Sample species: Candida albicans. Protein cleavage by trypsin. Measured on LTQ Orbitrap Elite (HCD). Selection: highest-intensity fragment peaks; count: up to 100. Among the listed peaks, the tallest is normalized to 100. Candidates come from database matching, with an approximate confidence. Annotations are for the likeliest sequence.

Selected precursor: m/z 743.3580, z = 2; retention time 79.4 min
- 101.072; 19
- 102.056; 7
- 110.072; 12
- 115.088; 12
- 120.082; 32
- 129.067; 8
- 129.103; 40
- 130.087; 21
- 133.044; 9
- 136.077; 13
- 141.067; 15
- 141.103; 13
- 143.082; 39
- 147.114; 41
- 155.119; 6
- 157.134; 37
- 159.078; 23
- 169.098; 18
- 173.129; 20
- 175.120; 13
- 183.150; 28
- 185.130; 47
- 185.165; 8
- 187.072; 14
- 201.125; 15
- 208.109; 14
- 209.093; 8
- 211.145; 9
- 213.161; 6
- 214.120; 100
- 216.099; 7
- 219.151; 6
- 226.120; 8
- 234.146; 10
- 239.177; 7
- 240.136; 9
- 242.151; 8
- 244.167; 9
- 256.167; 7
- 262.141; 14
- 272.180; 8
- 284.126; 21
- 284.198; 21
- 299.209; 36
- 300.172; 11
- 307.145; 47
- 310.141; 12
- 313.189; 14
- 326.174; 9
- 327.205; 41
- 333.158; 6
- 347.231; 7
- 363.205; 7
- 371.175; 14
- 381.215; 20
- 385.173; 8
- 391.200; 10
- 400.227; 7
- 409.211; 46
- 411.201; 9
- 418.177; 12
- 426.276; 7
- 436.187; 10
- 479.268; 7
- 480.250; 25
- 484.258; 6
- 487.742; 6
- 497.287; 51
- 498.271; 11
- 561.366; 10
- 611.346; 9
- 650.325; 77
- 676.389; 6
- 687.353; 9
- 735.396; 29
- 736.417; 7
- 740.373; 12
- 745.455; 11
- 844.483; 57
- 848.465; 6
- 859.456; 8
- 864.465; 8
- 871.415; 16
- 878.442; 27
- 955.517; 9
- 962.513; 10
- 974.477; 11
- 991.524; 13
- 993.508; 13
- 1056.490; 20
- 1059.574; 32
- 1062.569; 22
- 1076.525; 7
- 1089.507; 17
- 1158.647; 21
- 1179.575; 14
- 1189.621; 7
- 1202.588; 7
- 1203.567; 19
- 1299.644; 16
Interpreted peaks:
y11++: 650.33
y2: 307.15
y1: 147.11
y1-H2O: 129.10
a2: 159.08
y1-NH3: 130.09
b3: 284.13
y9: 1089.51
y11: 1299.64
b11: 1179.58
b2: 187.07
y3-H2O: 418.18
y8: 974.48
y3: 436.19
immonium C(cam): 133.04
y7: 859.46
immonium E: 102.06
y10: 1202.59
y8++: 487.74
Possible peptides: {"GEPIDDRGPIEC(+57.02)K": "almost certain"}
PTMs: carbamidomethylation on C12 | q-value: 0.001 | Species: Candida albicans | Neutral mass: 1484.701 Da